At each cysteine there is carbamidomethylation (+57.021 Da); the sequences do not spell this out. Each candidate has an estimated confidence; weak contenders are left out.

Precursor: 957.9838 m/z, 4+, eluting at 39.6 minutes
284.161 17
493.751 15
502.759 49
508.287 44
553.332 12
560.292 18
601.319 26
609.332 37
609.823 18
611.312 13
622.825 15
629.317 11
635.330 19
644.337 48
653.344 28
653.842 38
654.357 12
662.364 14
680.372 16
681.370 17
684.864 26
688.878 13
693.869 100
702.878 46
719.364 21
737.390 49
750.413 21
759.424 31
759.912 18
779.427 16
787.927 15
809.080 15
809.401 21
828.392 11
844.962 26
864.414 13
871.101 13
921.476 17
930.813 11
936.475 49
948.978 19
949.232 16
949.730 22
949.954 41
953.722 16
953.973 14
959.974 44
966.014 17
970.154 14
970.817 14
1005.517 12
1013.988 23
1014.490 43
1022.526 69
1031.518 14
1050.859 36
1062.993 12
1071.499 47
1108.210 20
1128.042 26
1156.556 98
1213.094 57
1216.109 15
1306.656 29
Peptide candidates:
1. GHTVLTAGPSTPVSVLGLDGAATAGDKFNVFEDEKEAK (0.90)
PTMs: none; Monoisotopic mass: 3827.9218 Da; Mass error: -4.1 ppm; Cleavages seen: 17 of 37; Observed mass: 3827.906 Da; Order not shown by the fragments: G1-L5, P9-S10, G20-A21, A22-A24, G25-E32, D33-K38
Fragment ions:
b15-H2O 2+: 693.869
y22 2+: 1156.556
b11: 1022.526
y23 2+: 1213.094
b8: 737.390
y27 3+: 936.475
b11-H2O 2+: 502.759
b14-H2O 2+: 644.337
y20 2+: 1071.499
b15 2+: 702.878
b5: 508.287
y19 2+ iso1: 1014.490
y17 2+: 949.954
b14 2+ iso1: 653.842
b6: 609.332
b16 2+: 759.424
b14 2+: 653.344
y21 2+: 1128.042
y19 2+: 1013.988
b16-H2O 2+: 750.413
y6: 719.364
b13 2+: 609.823
b12 2+: 560.292
b21 2+: 966.014
b10: 921.476
internal PVS: 284.161
b7: 680.372
parent-NH3 4+: 953.722
b17 2+: 787.927
parent-NH3 4+ iso1: 953.973
b7-H2O: 662.364
y30 3+: 1031.518
y28 3+: 970.154
y25 3+: 871.101
y20-NH3 2+: 1062.993
internal PVSVLG: 553.332
y14 2+: 828.392

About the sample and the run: The biological source of the sample is Flavobacterium sp. F52. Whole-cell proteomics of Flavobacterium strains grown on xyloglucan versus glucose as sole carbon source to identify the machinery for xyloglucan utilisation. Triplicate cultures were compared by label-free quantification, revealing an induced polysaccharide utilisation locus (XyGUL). Recorded for this sample: strain: DSM2064 (UW101); material: whole cells; medium: minimal A medium with xyloglucan. The digesting enzyme was trypsin. Instrument of acquisition: Orbitrap Fusion.